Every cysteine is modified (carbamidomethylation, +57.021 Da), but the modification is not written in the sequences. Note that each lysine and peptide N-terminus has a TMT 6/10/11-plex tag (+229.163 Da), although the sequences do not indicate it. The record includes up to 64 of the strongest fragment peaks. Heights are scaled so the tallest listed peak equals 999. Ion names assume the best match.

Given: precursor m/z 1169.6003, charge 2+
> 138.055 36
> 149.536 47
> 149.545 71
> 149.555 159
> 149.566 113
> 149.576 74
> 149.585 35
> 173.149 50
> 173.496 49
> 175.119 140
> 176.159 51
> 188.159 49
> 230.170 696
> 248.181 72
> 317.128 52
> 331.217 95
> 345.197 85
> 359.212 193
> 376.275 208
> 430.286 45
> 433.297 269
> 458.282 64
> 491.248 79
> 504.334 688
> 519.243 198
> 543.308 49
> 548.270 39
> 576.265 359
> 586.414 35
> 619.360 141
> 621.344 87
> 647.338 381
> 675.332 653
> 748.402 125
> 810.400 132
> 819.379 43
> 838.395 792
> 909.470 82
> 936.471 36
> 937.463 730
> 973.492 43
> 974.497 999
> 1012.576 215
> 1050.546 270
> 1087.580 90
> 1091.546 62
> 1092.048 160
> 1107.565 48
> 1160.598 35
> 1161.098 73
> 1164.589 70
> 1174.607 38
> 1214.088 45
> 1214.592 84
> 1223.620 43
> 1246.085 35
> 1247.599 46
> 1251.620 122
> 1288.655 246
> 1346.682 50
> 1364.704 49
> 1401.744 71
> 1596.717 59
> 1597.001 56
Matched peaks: 376.275: y(1)+; 433.297: y(2)+; 504.334: y(3)+; 619.360: y(4)+; 748.402: y(5)+; 974.497: y(7)+; 1087.580: y(8)+; 1174.607: y(9)+; 1288.655: y(11)+; 1401.744: y(12)+; 359.212: b(1)+; 519.243: b(2)+; 576.265: b(3)+; 675.332: b(4)+; 838.395: b(5)+; 937.463: b(6)+; 1050.546: b(7)+; 1107.565: b(8)+; 1164.589: b(9)+; 1251.620: b(10)+; 1364.704: b(11)+; 331.217: a(1)+; 491.248: a(2)+; 548.270: a(3)+; 647.338: a(4)+; 810.400: a(5)+; 909.470: a(6)+; 1223.620: a(10)+; 1160.598: precursor-H2O++; 1161.098: precursor-NH3++; 317.128: internal CGV; 230.170: tag ion
What it could be:
1. ECGVYVIGGSIPEEDAGK (prob. 99%)
PTMs: only the fixed ones | Chemical formula: C96[13C]8H166N22[15N]2O34S | Calculated mass: 2337.1928 Da | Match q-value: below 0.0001

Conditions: The material is from Sus scrofa domesticus. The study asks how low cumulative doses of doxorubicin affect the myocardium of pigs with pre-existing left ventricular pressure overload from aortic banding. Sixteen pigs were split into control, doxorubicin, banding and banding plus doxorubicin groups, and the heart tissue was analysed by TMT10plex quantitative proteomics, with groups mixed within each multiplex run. Sample details: strain: Large White; material: myocardial tissue. The protein sample was treated with trypsin for digestion. How were the spectra acquired? On Orbitrap Fusion, using HCD.